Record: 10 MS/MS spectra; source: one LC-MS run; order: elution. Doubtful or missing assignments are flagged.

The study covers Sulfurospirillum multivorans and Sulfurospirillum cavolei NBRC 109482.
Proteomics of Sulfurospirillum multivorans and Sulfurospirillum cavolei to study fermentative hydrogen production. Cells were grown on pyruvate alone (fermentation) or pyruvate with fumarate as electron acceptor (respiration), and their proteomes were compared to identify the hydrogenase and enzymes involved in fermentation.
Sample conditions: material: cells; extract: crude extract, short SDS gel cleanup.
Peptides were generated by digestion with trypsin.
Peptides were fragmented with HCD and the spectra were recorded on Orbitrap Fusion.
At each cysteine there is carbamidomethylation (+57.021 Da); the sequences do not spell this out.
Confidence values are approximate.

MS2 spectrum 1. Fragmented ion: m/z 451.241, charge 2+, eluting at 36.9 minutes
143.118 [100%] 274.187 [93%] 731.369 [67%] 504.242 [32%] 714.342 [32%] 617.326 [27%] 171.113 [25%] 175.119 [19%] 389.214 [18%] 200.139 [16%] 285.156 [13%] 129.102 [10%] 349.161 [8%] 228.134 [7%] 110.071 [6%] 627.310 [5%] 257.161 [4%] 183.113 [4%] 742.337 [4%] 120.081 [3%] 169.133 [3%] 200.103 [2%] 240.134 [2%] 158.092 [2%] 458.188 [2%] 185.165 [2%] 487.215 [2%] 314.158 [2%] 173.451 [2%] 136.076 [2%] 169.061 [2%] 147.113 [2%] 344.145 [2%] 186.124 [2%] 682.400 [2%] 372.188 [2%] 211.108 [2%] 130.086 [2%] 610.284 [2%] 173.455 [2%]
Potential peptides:
* GLNLDDVR - 99%
Modifications: none
Annotation: 143.118 (a2); 158.092 (y1-NH3); 171.113 (b2); 175.119 (y1); 200.139 (internal LN-CO); 228.134 (internal LN); 257.161 (a3); 274.187 (y2); 285.156 (b3); 344.145 (internal LDD); 372.188 (y3-NH3); 389.214 (y3); 458.188 (internal NLDD); 487.215 (y4-NH3); 504.242 (y4); 610.284 (b6-H2O); 617.326 (y5); 714.342 (y6-NH3); 731.369 (y6)

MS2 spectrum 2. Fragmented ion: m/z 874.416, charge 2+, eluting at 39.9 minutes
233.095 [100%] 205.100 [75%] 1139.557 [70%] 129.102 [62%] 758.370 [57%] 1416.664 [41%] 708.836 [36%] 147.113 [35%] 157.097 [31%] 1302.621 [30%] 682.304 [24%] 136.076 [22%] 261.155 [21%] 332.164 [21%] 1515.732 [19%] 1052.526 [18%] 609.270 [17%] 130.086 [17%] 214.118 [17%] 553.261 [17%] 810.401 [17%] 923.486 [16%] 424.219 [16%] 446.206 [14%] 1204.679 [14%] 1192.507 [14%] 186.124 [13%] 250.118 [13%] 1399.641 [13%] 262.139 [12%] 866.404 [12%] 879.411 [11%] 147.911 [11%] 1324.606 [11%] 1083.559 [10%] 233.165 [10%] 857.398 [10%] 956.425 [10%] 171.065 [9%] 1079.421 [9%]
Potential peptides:
* TMVNYSELKEEYNK - 99%
Modifications: none
Annotation: 129.102 (y1-H2O); 130.086 (y1-NH3); 136.076 (imm Y); 147.113 (y1); 186.124 (internal VN-CO); 205.100 (a2); 214.118 (internal VN); 233.095 (b2); 261.155 (y2); 332.164 (b3); 424.219 (y3); 446.206 (b4); 553.261 (y4); 609.270 (b5); 682.304 (y5); 708.836 (y11 2+); 758.370 (y12 2+); 810.401 (y6); 923.486 (y7); 1052.526 (y8); 1139.557 (y9); 1302.621 (y10); 1324.606 (b11); 1399.641 (y11-NH3); 1416.664 (y11); 1515.732 (y12)

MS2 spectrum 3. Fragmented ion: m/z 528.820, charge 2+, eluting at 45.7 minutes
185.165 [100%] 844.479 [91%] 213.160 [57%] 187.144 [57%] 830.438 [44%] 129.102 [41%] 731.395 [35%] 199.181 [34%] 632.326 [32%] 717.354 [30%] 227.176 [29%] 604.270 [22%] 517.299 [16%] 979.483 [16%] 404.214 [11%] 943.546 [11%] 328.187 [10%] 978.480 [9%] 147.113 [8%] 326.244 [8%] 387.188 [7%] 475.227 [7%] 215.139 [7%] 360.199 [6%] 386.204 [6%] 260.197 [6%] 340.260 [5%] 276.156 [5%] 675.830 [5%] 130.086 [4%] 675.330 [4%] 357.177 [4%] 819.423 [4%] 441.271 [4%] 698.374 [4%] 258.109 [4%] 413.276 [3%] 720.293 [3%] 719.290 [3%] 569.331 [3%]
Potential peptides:
* IVLVDIQEK - 99%
Modifications: none
Annotation: 129.102 (y1-H2O); 130.086 (y1-NH3); 147.113 (y1); 185.165 (a2); 213.160 (b2); 258.109 (internal QE); 276.156 (y2); 326.244 (b3); 328.187 (internal LVD); 357.177 (internal DIQ); 386.204 (y3-H2O); 387.188 (y3-NH3); 404.214 (y3); 441.271 (internal LVDI); 517.299 (y4); 632.326 (y5); 731.395 (y6); 844.479 (y7); 943.546 (y8)

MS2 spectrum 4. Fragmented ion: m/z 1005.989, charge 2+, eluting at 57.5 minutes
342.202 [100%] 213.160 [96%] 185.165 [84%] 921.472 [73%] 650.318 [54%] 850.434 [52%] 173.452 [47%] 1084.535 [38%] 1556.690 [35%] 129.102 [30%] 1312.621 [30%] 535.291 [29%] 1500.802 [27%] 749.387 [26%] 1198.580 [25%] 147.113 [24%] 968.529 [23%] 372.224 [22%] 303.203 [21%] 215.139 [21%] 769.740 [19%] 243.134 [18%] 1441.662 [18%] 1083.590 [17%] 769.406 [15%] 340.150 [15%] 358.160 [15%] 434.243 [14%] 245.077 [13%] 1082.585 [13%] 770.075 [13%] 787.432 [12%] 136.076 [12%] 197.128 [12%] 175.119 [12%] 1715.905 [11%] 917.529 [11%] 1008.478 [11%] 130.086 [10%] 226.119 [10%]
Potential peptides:
* VIEIDENNYATVDTMGVK - 99%
Modifications: none
Annotation: 129.102 (y1-H2O); 130.086 (y1-NH3); 136.076 (imm Y); 147.113 (y1); 185.165 (a2); 213.160 (b2); 215.139 (internal IE-CO); 243.134 (internal IE); 245.077 (internal DE); 303.203 (y3); 340.150 (internal EID-H2O); 342.202 (b3); 358.160 (internal EID); 434.243 (y4); 535.291 (y5); 650.318 (y6); 749.387 (y7); 850.434 (y8); 921.472 (y9); 1084.535 (y10); 1198.580 (y11); 1312.621 (y12); 1441.662 (y13); 1556.690 (y14)

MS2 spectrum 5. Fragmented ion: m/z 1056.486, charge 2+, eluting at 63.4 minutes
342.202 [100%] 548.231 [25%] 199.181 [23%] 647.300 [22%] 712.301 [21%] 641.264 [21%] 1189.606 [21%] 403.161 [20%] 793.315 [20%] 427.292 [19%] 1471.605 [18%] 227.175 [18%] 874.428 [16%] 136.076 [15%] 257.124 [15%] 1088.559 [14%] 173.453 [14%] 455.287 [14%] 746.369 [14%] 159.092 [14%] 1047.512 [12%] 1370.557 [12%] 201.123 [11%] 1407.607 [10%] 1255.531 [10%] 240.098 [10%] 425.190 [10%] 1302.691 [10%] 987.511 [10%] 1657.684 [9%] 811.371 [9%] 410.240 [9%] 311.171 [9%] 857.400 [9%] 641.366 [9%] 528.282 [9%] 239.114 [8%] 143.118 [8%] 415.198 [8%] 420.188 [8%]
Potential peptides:
* IIDIWTDTNNDVASEMM(ox)K - 50%
* IIDIWTDTNNDVASEM(ox)MK - 50%
Too few site-determining ions to place the modification firmly.
Annotation (best match): 159.092 (imm W); 199.181 (a2); 227.175 (b2); 342.202 (b3); 403.161 (internal WTD); 415.198 (internal DIW); 425.190 (y3); 427.292 (a4); 455.287 (b4); 528.282 (internal IDIW); 641.264 (y5); 641.366 (b5); 712.301 (y6); 811.371 (y7); 1255.531 (y11); 1370.557 (y12); 1407.607 (y13-CH4SO); 1471.605 (y13); 1657.684 (y14)

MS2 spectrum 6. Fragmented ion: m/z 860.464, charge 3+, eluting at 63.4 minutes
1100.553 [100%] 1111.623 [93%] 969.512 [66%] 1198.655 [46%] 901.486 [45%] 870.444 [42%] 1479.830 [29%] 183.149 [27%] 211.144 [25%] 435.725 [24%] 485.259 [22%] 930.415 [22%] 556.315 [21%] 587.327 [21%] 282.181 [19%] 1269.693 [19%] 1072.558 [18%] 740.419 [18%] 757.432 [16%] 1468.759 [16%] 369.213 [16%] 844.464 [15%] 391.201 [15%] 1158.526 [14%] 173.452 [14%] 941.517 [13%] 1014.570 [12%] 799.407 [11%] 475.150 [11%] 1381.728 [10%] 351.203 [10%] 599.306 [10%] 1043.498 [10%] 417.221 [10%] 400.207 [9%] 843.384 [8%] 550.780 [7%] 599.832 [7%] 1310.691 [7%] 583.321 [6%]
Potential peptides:
* RLENAGSAAVMPLASPIGSGLGIQNR - 99%
Modifications: none
Annotation: 183.149 (internal PL-CO); 211.144 (internal PL); 282.181 (internal PLA); 369.213 (internal PLAS); 391.201 (b8-H2O 2+); 400.207 (b8 2+); 417.221 (y3); 435.725 (b9 2+); 485.259 (b10 2+); 550.780 (b11 2+); 556.315 (y11 2+); 587.327 (y5); 599.306 (b12 2+); 599.832 (y12 2+); 740.419 (y15 2+); 757.432 (y7); 799.407 (b8); 844.464 (y8); 870.444 (b9); 901.486 (y9); 941.517 (a10); 969.512 (b10); 1014.570 (y10); 1072.558 (a11); 1100.553 (b11); 1111.623 (y11); 1198.655 (y12); 1269.693 (y13); 1310.691 (b13); 1381.728 (b14); 1468.759 (b15); 1479.830 (y15)
Probably mixed in: ETM(ox)DADLSFDFVCR (2+, m/z 861.36): 843.384 (y6); 930.415 (y7); 1043.498 (y8); 1158.526 (y9)

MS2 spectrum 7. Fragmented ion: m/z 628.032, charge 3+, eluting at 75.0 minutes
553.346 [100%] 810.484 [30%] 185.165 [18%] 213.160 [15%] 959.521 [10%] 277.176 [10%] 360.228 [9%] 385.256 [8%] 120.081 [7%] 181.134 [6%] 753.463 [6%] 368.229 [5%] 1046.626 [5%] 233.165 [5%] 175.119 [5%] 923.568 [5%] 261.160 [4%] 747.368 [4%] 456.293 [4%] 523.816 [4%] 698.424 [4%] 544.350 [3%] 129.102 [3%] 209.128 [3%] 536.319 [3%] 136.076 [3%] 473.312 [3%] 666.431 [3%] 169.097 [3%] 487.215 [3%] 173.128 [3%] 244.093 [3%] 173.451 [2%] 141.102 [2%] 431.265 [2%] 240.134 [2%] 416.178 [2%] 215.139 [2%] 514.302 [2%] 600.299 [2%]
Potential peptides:
* VIFIATANEIGSIPAPLR - 99%
Modifications: none
Annotation: 120.081 (imm F); 141.102 (internal PA-CO); 169.097 (internal PA); 175.119 (y1); 185.165 (a2); 213.160 (b2); 233.165 (internal IF-CO); 244.093 (internal NE); 261.160 (internal IF); 277.176 (y5 2+); 360.228 (b3); 368.229 (y3-NH3); 385.256 (y3); 416.178 (internal TANE); 456.293 (y4); 473.312 (b4); 536.319 (y5-NH3); 544.350 (b5); 553.346 (y5); 666.431 (y6); 698.424 (b7-H2O); 753.463 (y7); 810.484 (y8); 923.568 (y9); 959.521 (b9)

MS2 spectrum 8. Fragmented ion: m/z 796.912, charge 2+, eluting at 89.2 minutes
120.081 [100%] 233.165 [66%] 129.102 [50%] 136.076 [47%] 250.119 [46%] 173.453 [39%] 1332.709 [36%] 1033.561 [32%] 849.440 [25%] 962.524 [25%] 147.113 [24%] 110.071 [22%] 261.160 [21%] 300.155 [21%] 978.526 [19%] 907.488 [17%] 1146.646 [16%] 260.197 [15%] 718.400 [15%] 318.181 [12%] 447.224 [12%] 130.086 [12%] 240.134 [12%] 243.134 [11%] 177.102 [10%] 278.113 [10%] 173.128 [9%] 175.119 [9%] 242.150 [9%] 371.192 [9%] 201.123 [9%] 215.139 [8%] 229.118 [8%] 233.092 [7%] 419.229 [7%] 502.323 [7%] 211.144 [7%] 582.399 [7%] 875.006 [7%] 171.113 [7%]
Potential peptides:
* GSLEDLAYDIAQAVK - 60%
* other - 40%
Annotation: 129.102 (y1-H2O); 130.086 (y1-NH3); 136.076 (imm Y); 147.113 (y1); 240.134 (b3-H2O); 907.488 (y8); 978.526 (y9)

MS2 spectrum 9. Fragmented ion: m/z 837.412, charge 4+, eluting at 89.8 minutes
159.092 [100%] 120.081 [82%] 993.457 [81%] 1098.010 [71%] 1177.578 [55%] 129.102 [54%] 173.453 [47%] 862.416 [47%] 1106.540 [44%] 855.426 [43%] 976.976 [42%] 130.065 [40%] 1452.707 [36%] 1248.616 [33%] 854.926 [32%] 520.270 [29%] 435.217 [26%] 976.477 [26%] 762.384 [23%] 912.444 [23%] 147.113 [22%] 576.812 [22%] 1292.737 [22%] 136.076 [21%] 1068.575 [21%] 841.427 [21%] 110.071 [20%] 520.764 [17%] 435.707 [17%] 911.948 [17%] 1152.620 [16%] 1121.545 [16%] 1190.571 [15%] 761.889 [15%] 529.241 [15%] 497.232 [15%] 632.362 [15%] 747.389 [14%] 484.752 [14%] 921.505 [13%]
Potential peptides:
* ADKNGVFHVALPTDGWWGFAALMDDDEKIK - 99%
Modifications: none
Annotation: 110.071 (imm H); 120.081 (imm F); 129.102 (y1-H2O); 147.113 (y1); 159.092 (imm W); 435.217 (b8 2+); 484.752 (b9 2+); 497.232 (y8 2+); 520.270 (b10 2+); 576.812 (b11 2+); 632.362 (y5); 747.389 (y6); 761.889 (b15 2+); 762.384 (b15 2+ isotope); 854.926 (b16 2+); 855.426 (b16 2+ isotope); 862.416 (y7); 976.477 (b18 2+); 976.976 (b18 2+ isotope); 993.457 (y8); 1098.010 (y19 2+); 1106.540 (y9); 1152.620 (b11); 1177.578 (y10); 1248.616 (y11); 1452.707 (y13)

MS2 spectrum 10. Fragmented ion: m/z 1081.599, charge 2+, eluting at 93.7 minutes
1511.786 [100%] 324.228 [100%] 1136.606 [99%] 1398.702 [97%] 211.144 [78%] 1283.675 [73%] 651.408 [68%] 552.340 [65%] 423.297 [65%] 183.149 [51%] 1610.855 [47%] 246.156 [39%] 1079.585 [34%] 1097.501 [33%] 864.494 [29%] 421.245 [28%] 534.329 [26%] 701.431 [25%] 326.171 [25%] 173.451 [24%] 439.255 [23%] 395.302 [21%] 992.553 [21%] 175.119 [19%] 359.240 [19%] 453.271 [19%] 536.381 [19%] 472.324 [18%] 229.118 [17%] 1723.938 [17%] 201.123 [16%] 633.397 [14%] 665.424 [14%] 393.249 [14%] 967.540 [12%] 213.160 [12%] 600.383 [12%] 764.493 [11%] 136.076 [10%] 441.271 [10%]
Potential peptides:
* EVPILVLDFGSQYTQLIAR - 70%
* EVPLLVLDFGSQYTQLIAR - 30%
Mass alone cannot separate the I and L versions.
Annotation (best match): 136.076 (imm Y); 175.119 (y1); 183.149 (internal PI-CO); 201.123 (a2); 211.144 (internal PI); 213.160 (internal LV); 229.118 (b2); 246.156 (y2); 324.228 (internal PIL); 326.171 (b3); 359.240 (y3); 421.245 (b4-H2O); 423.297 (internal VPIL); 439.255 (b4); 441.271 (internal LVLD); 472.324 (y4); 534.329 (b5-H2O); 536.381 (internal PILVL); 552.340 (b5); 600.383 (y5); 633.397 (b6-H2O); 651.408 (b6); 701.431 (y6); 764.493 (b7); 864.494 (y7); 967.540 (y17 2+); 992.553 (y8); 1079.585 (y9); 1136.606 (y10); 1283.675 (y11); 1398.702 (y12); 1511.786 (y13); 1610.855 (y14); 1723.938 (y15)